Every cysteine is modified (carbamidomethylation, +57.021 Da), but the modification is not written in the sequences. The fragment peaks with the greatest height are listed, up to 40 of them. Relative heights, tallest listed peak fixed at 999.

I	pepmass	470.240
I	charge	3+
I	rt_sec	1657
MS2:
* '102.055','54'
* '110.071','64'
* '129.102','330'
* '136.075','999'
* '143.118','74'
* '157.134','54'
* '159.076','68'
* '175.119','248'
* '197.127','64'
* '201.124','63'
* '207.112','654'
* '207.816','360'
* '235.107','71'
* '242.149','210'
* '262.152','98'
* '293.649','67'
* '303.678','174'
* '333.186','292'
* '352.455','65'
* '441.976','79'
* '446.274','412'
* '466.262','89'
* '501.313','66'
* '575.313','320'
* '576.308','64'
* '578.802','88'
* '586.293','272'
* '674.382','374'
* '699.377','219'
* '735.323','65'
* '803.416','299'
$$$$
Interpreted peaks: 175.119 [y1]; 262.152 [y2]; 333.186 [y3]; 446.274 [y4]; 575.313 [y5]; 674.382 [y6]; 803.416 [y7]; 466.262 [y8++]; 235.107 [b2]; 735.323 [b6]; 578.802 [y10-H2O++]; 207.112 [a2]; 159.076 [int(AS)]; 102.055 [imm E]; 136.075 [imm Y]
Candidate: AYENKEVELASR
Confidence in the match: very strong
Molecular formula: C60H97N17O22; Calculated monoisotopic mass: 1407.6994 Da; Share of listed intensity explained: 65%; Backbone bonds with an ion: 9 of 11; Precursor neutral mass: 1407.698 Da; Residues whose order the peaks leave open: A1-Y2, E3-N4

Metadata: Sample source (organism): Burkholderia sp. H5.7(2011). Experimental condition: strain: SRS-46; genome: SAMN08567954; material: cells; treatment: uranyl nitrate; dose: 1000 µM uranium; time: 1 day; medium: 4 M medium with 0.04% yeast extract. The digesting enzyme was trypsin. Data were collected on Q Exactive.